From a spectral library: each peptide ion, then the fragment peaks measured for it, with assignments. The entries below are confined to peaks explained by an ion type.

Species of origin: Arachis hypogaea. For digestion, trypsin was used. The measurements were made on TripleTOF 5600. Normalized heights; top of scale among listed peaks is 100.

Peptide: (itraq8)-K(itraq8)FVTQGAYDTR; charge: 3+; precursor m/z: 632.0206
136.08:9% [Imm-Y]
158.09:8% [y1-17]
175.12:15% [y1]
259.14:8% [y2-17]
276.17:100% [y2]
305.21:8% [intact tag]
374.17:4% [y3-17]
492.33:9% [b3^2]
542.85:4% [b4^2]
606.87:4% [b5^2]
635.39:5% [b6^2]
682.32:15% [y6]
737.50:8% [b1]
793.35:5% [y7-17]
856.57:8% [a2]
884.57:4% [b2]
911.43:17% [y8]
1010.50:5% [y9]
1157.57:5% [y10]
1340.80:5% [b7]
1618.91:12% [b9]
1894.05:33% [precursor]
Confidence: confident, 99%

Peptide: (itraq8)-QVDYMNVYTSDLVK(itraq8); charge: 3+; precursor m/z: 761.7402
136.08:78% [Imm-Y]
305.21:34% [intact tag]
433.27:69% [b1]
451.32:100% [y1]
550.38:49% [y2]
647.36:78% [b3]
663.48:18% [y3]
810.41:47% [y11-17^2]
810.44:33% [b4]
913.47:16% [a5]
941.47:36% [b5]
1055.51:85% [b6]
1137.57:19% [b7-17]
1154.58:22% [b7]
Confidence: confident, 99%

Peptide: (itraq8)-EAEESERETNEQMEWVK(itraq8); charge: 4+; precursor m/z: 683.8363
159.09:45% [Imm-W]
434.26:23% [b1]
451.31:100% [y1]
505.30:9% [b2]
550.38:34% [y2]
634.34:14% [b3]
736.46:15% [y3]
865.53:10% [y4]
868.90:7% [b12^2]
934.41:6% [b13^2]
998.93:15% [b14^2]
1479.70:16% [b10]
1580.73:13% [y10-17]
1608.74:27% [b11]
1736.75:41% [b12]
Confidence: confident, 99%

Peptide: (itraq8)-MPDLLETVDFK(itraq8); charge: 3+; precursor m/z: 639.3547
305.21:26% [intact tag]
326.17:16% [int PDL]
408.27:15% [a1]
436.25:100% [b1]
451.32:46% [y1]
598.39:26% [y2]
648.33:96% [b3]
695.40:7% [y3-18]
713.42:21% [y3]
733.42:7% [a4]
761.41:59% [b4]
874.49:13% [b5]
1003.54:12% [b6]
1086.60:10% [b7-18]
Confidence: confident, 99%